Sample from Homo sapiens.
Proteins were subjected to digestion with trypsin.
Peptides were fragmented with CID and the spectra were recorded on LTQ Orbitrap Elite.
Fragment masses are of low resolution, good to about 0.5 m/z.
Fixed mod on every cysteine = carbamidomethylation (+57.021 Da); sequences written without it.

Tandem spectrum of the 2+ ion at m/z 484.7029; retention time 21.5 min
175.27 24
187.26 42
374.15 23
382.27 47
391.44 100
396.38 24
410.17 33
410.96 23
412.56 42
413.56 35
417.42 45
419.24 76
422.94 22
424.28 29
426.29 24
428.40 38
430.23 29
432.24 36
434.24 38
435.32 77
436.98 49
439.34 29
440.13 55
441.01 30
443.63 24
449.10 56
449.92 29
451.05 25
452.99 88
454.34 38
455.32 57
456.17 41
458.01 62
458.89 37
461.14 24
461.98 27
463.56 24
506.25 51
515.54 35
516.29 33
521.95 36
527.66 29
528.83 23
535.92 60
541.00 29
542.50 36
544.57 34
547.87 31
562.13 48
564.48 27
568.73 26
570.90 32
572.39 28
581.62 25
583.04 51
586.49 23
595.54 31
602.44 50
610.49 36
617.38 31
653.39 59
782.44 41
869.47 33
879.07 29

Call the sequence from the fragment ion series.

Precursor m/z 484.7029 at 2+ works out to 967.391 Da neutral mass.

The y ions, taken from the C-terminus, build up from water plus a proton (19.018):
y1 175.27: +156.25 = R
y3 391.44: +216.17 = a gap that could be D + T, or E + S
y4 506.25: +114.81 = D
y5 653.39: +147.14 = a gap consistent with F, or M(+15.99)
y6 782.44: +129.05 = E
y7 869.47: +87.03 = S
How far from the last y ion to MH+? 98.93 = V

What the steps support is VSE[147.14]D[216.17]R; they leave the rest open.

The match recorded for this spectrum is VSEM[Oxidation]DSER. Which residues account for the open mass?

Gap 147.14 -> M[Oxidation] (147.035)
Gap 216.17 -> SE (216.075)
Peptide mass: 967.392 Da (calculated).

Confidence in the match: 0.99
Peaks accounted for:
ion	m/z
y1+ +R	175.27
y3+ +SE	391.44
y4+ +D	506.25
y5+ +M[Oxidation]	653.39
y6+ +E	782.44
y7+ +S	869.47
b2+ +VS	187.26
y7-H2O++	426.29